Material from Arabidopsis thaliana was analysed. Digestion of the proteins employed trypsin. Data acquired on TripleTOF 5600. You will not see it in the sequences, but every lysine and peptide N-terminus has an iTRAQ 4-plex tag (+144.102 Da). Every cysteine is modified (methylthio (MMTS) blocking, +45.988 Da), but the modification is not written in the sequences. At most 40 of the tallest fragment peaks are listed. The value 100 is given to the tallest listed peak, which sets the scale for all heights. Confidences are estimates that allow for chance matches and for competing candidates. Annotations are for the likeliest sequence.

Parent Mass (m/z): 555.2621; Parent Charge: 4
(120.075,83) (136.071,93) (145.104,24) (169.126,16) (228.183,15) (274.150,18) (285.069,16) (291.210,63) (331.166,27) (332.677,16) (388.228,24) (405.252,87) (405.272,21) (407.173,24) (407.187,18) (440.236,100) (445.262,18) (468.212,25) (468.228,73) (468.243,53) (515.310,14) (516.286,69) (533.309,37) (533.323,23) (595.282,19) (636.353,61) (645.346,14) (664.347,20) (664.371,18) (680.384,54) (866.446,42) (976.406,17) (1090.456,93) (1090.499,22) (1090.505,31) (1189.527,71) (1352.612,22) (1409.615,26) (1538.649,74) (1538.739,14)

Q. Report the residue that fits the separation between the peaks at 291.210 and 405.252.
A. The observed gap, 114.042, agrees with the residue mass of asparagine (N), 114.043.

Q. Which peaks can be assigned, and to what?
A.
- y1, 291.210
- y2, 405.252
- y3, 533.323
- y4, 680.384
- y6, 866.446
- b1, 274.150
- b3, 468.228
- b5, 664.347
- b5²⁺, 332.677
- b6²⁺, 407.173
- b7, 976.406
- b8, 1090.456
- b9, 1189.527
- b10, 1352.612
- b11, 1409.615
- b12, 1538.649
- y2-NH3, 388.228
- y3-NH3, 516.286
- a3, 440.236
- a5, 636.353

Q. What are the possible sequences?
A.
- EGHPVCYNVYGEFQNK 99%

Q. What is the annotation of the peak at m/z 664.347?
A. The ion at m/z 664.347 is b5, corresponding to the first 5 residues (EGHPV), charge 1+.

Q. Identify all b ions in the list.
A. b1, b3, b5, b6, b7, b8, b9, b10, b11 and b12.

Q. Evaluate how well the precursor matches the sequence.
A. The calculated m/z comes out at 555.2629, for an error of -1.5 ppm.